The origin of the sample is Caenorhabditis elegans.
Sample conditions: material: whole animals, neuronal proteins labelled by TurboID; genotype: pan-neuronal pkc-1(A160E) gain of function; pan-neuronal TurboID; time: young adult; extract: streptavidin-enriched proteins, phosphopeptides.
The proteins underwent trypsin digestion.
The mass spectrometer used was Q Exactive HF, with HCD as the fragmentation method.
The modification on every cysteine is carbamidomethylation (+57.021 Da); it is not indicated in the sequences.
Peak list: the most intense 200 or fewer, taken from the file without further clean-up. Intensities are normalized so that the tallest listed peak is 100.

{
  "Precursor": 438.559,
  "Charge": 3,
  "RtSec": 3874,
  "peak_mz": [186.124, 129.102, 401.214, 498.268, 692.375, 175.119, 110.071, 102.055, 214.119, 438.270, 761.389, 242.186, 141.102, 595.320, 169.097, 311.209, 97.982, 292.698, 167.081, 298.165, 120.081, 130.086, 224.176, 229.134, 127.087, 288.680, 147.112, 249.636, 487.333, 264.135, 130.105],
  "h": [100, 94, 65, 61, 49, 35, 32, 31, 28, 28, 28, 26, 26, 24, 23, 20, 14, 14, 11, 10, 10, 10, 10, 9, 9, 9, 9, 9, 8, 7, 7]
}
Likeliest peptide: NVLKS[Phospho]PPPPER [0.99]
Elemental formula: C55H93N16O19P | Share of listed intensity explained: 57% | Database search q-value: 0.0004 | Neutral mass: 1312.655 Da | Stretches of unproven order: N1-V2, L3-S5, P9-E10
Identified fragments: 186.124 [a2]; 401.214 [y3]; 498.268 [y4]; 692.375 [y6]; 175.119 [y1]; 102.055 [immonium E]; 214.119 [b2]; 761.389 [y7-98]; 242.186 [internal-LK]; 595.320 [y5]; 298.165 [y5(2+)]; 249.636 [y4(2+)]